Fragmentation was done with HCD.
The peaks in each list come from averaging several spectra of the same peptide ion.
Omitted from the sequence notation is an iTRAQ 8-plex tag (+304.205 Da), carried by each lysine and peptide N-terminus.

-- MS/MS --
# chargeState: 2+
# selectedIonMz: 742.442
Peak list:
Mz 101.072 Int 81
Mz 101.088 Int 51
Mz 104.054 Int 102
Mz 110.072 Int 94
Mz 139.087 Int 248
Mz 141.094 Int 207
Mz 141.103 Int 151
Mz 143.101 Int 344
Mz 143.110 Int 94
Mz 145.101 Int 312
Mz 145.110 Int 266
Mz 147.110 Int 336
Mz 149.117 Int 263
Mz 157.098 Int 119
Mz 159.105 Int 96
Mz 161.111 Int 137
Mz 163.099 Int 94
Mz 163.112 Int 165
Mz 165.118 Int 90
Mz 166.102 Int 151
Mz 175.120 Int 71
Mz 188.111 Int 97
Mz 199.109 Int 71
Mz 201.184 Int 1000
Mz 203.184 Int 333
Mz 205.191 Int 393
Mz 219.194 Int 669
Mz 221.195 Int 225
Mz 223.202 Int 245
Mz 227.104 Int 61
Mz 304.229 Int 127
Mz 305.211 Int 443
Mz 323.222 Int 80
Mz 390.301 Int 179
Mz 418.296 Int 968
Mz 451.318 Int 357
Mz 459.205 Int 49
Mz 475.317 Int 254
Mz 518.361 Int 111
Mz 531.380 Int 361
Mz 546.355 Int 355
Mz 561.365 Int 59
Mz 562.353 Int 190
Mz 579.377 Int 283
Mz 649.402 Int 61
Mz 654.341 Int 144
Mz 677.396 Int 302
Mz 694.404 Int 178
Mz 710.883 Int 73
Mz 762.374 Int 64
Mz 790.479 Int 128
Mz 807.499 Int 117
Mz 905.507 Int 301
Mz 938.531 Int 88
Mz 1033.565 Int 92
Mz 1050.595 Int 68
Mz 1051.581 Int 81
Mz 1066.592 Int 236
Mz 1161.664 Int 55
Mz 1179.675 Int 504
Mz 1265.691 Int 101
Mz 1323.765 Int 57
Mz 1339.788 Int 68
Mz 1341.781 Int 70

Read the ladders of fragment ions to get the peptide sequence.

The neutral mass calculated from the precursor m/z 742.442 and charge 2+ is 1482.869 Da.

Start at 19.018 (water plus a proton) and follow the y series from the C-terminus:
y1 451.318: +432.300 = K(+304.21)
y2 579.377: +128.059 = Q
y3 694.404: +115.027 = D
y5 938.531: +244.127 = a gap that may be F + P, or L/I + M (this step gives no order)
y 1066.592: +128.061 = a gap that may be Q, or A + G (this step gives no order)
Step from the last y ion to MH+: 417.28 = L/I with the terminal +304.21

b ladder, read from the N-terminal end, beginning with a proton (1.007):
b1 418.296: +417.289 = L/I with the terminal +304.21
b2 475.317: +57.021 = G
b3 546.355: +71.038 = A
b4 677.396: +131.041 = M
b5 790.479: +113.083 = L/I
b6 905.507: +115.028 = D
b7 1033.565: +128.058 = Q
Final b -> MH+ less water: 432.30 = K(+304.21)

With a calculated mass of 1482.869 Da, LGAMLDQK is the matched peptide. Telling L from I takes more than these masses.

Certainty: very high
Peak assignments:
b1 418.296
whole tag 305.211
y1 451.318
b3 546.355
b4 677.396
b6 905.507
y2 579.377
b2 475.317
y7 1066.592
y2-NH3 562.353
a1 390.301
y3 694.404
b5 790.479
a3 518.361
imm(M) 104.054
b7 1033.565
y5 938.531
imm(Q) 101.072
a4 649.402
y2-H2O 561.365